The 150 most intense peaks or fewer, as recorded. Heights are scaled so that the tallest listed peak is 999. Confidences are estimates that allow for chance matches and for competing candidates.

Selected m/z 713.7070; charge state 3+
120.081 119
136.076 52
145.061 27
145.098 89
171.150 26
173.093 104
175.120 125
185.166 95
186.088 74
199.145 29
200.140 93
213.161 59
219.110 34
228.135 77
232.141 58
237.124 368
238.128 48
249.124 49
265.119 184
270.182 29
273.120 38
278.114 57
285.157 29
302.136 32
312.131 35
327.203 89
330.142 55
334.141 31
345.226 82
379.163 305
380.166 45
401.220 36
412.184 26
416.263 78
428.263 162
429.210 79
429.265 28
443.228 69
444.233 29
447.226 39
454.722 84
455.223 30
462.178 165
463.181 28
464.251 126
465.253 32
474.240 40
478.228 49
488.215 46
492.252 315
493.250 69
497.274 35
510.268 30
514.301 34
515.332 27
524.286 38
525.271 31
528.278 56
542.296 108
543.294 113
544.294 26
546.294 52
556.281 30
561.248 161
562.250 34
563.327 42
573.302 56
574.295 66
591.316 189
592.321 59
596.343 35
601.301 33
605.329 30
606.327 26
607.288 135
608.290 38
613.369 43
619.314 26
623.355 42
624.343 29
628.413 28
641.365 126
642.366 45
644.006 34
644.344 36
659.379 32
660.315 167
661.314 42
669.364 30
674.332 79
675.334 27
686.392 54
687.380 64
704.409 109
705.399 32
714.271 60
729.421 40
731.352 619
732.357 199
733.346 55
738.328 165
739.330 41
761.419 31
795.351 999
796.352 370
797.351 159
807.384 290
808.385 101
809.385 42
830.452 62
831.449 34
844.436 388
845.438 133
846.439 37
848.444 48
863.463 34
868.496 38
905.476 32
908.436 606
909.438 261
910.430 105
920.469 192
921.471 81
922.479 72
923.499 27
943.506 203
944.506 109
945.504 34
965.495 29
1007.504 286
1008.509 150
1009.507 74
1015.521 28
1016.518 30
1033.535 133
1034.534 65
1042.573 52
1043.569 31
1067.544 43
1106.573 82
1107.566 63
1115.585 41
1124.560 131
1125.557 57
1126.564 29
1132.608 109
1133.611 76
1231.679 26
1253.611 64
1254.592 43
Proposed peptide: TYNIVLGSGQVVLGMDM[Oxidation]GLR
Estimated probability: 0.98
Modifications: oxidation on M17
Chemical formula: C92H155N25O29S2
Error: +6.0 ppm
Cleavages seen: 14 of 19
Protein match: Peptidyl-prolyl cis-trans isomerase FKBP9 (FKBP9, O95302)
Neutral mass: 2138.099 Da
Residues whose order the peaks leave open: T1-Y2, L6-G7, S8-G9, D16-M17, G18-L19
Explained peaks:
175.120 → y1
345.226 → y3
607.288 → y5
738.328 → y6
795.351 → y7
908.436 → y8
454.722 → y8++
1007.504 → y9
1106.573 → y10
265.119 → b2
379.163 → b3
492.252 → b4
591.316 → b5
761.419 → b7
905.476 → b9
1033.535 → b10
1132.608 → b11
1231.679 → b12
428.263 → y4-CH4SO
543.294 → y5-CH4SO
674.332 → y6-CH4SO
731.352 → y7-CH4SO
844.436 → y8-CH4SO
943.506 → y9-CH4SO
1042.573 → y10-CH4SO
474.240 → b4-H2O
573.302 → b5-H2O
574.295 → b5-NH3
686.392 → b6-H2O
687.380 → b6-NH3
830.452 → b8-H2O
1015.521 → b10-H2O
1115.585 → b11-NH3
237.124 → a2
464.251 → a4
145.061 → int GS
171.150 → int VV-CO
185.166 → int IV-CO
186.088 → int GQ
199.145 → int VV
200.140 → int NI-CO
213.161 → int IV
228.135 → int NI
270.182 → int VLG
273.120 → int SGQ
278.114 → int YN
285.157 → int GQV
327.203 → int NIV
330.142 → int GSGQ
136.076 → imm(Y)
238.128 → a2 isotope
380.166 → b3 isotope
429.265 → y4-CH4SO isotope
455.223 → y8++ isotope
465.253 → a4 isotope
544.294 → y5-CH4SO isotope
592.321 → b5 isotope
608.290 → y5 isotope
675.334 → y6-CH4SO isotope
732.357 → y7-CH4SO isotope
739.330 → y6 isotope
796.352 → y7 isotope
797.351 → y7 2nd isotope
831.449 → b8-H2O isotope
845.438 → y8-CH4SO isotope
846.439 → y8-CH4SO 2nd isotope
909.438 → y8 isotope
944.506 → y9-CH4SO isotope
945.504 → y9-CH4SO 2nd isotope
1008.509 → y9 isotope
1009.507 → y9 2nd isotope
1016.518 → b10-H2O isotope
1034.534 → b10 isotope
1043.569 → y10-CH4SO isotope
1133.611 → b11 isotope

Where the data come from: The sample analysed here came from Homo sapiens. Cleavage enzyme: trypsin. Fragmentation = HCD.